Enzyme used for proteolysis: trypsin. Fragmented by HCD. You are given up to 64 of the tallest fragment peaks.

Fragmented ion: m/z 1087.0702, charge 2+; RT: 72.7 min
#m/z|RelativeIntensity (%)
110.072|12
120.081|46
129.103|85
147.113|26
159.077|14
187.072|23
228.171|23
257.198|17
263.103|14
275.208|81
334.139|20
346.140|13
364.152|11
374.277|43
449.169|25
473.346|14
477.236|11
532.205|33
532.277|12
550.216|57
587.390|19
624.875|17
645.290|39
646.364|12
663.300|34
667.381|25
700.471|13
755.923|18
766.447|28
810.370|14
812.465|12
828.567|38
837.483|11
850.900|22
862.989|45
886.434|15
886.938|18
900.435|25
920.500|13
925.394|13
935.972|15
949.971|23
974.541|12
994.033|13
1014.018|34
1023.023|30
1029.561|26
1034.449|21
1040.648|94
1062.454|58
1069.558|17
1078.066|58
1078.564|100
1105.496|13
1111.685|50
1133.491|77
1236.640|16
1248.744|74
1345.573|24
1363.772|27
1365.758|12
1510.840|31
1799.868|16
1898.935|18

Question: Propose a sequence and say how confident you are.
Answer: DAFDTLFDHAPDKLNVVKK [99%]

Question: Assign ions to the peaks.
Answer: y1 +K (147.11), y2 +K (275.21), y3 +V (374.28), y4 +V (473.35), y5 +N (587.39), y6 +L (700.47), y7 +K (828.57), y9 +PD (1040.65), y10 +A (1111.69), y11 +H (1248.74), y11^2+ (624.88), y12 +D (1363.77), y13 +F (1510.84), y13^2+ (755.92), y14^2+ +L (812.47), y15^2+ +T (862.99), y16^2+ +D (920.50), y17^2+ +F (994.03), y18^2+ +A (1029.56), b2 +DA (187.07), b3 +F (334.14), b4 +D (449.17), b5 +T (550.22), b6 +L (663.30), b7 +F (810.37), b8 +D (925.39), b9 +H (1062.45), b10 +A (1133.49), b12 +PD (1345.57), b15^2+ +KLN (850.90), b16 +V (1799.87), b16^2+ (900.44), b17 +V (1898.94), b17^2+ (949.97), b18^2+ +K (1014.02), y1-18 (129.10), y2-18 (257.20), b5-18 (532.21), b6-18 (645.29), a2 (159.08), a10 (1105.50), precursor-18^2+ (1078.07), precursor-17^2+ (1078.56), internal VK (228.17), internal FD (263.10), internal FDT-18 (346.14), internal FDT (364.15), internal FDTL (477.24), internal PDKLNV (667.38), imm H (110.07), imm F (120.08)

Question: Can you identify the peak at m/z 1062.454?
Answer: The ion b9 gives the peak at m/z 1062.454; it corresponds to the first 9 residues (DAFDTLFDH), charge 1+.

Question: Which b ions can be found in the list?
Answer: b2, b3, b4, b5, b6, b7, b8, b9, b10, b12, b15, b16, b17 and b18.

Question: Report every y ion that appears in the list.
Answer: y1, y2, y3, y4, y5, y6, y7, y9, y10, y11, y12, y13, y14, y15, y16, y17 and y18.

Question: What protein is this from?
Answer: Alpha-parvin (PARVA, Q9NVD7), residues 248 to 266.